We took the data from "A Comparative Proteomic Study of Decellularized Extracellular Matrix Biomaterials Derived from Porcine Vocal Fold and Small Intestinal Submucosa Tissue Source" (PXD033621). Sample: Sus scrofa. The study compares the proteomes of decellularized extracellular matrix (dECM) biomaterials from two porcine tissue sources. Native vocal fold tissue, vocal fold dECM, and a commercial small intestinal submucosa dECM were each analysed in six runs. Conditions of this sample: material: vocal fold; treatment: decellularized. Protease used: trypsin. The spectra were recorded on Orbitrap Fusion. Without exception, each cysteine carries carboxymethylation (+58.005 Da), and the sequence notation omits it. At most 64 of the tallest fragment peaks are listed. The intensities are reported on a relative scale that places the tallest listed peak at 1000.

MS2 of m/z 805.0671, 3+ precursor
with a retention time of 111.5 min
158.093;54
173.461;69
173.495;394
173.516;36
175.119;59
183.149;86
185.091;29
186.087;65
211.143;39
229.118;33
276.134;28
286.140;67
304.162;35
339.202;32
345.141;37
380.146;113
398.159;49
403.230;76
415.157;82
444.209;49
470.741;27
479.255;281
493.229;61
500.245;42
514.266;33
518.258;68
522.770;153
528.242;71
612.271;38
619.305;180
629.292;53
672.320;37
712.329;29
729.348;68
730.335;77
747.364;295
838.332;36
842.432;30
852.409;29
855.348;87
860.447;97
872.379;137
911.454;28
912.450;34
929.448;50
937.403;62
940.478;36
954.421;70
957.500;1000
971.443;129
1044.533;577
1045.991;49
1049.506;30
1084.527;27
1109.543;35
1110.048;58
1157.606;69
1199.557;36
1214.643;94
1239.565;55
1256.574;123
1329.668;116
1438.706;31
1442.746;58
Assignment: NANDITNEVLDGLSPIQTDVER
Conf.: very high, 99%
Other possibilities: none in contention
Modified residues: none; Monoisotopic mass: 2412.1769 Da; Precursor mass error: +1.1 ppm; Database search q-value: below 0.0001; Neutral mass: 2412.179 Da; Order taken from the database: N1-A2, N3-D4, N7-E8
Matched peaks:
m/z 175.119: y1+
m/z 304.162: y2+
m/z 403.230: y3+
m/z 518.258: y4+
m/z 619.305: y5+
m/z 747.364: y6+
m/z 860.447: y7+
m/z 957.500: y8+
m/z 479.255: y8++
m/z 1044.533: y9+
m/z 522.770: y9++
m/z 1157.606: y10+
m/z 1214.643: y11+
m/z 1329.668: y12+
m/z 1442.746: y13+
m/z 186.087: b2+
m/z 415.157: b4+
m/z 528.242: b5+
m/z 629.292: b6+
m/z 872.379: b8+
m/z 971.443: b9+
m/z 1084.527: b10+
m/z 1199.557: b11+
m/z 1256.574: b12+
m/z 500.245: y4-H2O+
m/z 729.348: y6-H2O+
m/z 730.335: y6-NH3+
m/z 842.432: y7-H2O+
m/z 940.478: y8-NH3+
m/z 470.741: y8-NH3++
m/z 855.348: b8-NH3+
m/z 954.421: b9-NH3+
m/z 158.093: a2+
m/z 183.149: int. PI-CO
m/z 185.091: int. SP
m/z 211.143: int. PI
m/z 229.118: int. DI
m/z 286.140: int. LDG
m/z 339.202: int. PIQ
m/z 345.141: int. TNE
m/z 444.209: int. NDIT